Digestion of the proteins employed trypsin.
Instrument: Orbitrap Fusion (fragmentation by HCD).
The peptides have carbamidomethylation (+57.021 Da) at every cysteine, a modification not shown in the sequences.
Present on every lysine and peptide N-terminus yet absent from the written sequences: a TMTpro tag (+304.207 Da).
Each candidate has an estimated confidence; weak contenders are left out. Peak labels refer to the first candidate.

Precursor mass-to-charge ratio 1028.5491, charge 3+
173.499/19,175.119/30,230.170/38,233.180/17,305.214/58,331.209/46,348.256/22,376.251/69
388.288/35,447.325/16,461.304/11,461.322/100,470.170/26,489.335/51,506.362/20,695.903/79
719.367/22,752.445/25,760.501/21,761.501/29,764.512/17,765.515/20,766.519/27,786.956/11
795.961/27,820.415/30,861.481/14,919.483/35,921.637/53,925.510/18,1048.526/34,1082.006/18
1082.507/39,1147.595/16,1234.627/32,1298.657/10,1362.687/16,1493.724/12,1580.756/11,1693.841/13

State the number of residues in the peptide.
Residue count: 23.

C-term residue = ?
R = arginine.

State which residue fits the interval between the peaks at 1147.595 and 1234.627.
They sit 87.032 apart, and that matches serine (S) (residue mass 87.032).

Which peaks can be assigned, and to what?
m/z 175.119: y1
m/z 331.209: y3
m/z 719.367: y7
m/z 820.415: y8
m/z 919.483: y9
m/z 1048.526: y10
m/z 1147.595: y11
m/z 1234.627: y12
m/z 1362.687: y13
m/z 1493.724: y14
m/z 1580.756: y15
m/z 1693.841: y16
m/z 1082.006: y20(2+)
m/z 376.251: b1
m/z 489.335: b2
m/z 921.637: b3
m/z 461.322: b3(2+)
m/z 695.903: b7(2+)
m/z 752.445: b8(2+)
m/z 795.961: b9(2+)
m/z 861.481: b10(2+)
m/z 925.510: b11(2+)
m/z 786.956: b9-H2O(2+)
m/z 348.256: a1
m/z 470.170: internal PPCD
m/z 305.214: cleaved tag
m/z 1082.507: y20(2+) M+1

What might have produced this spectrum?
ALKPPCDLSMQSVEVTGTTEGVR, firm, 99%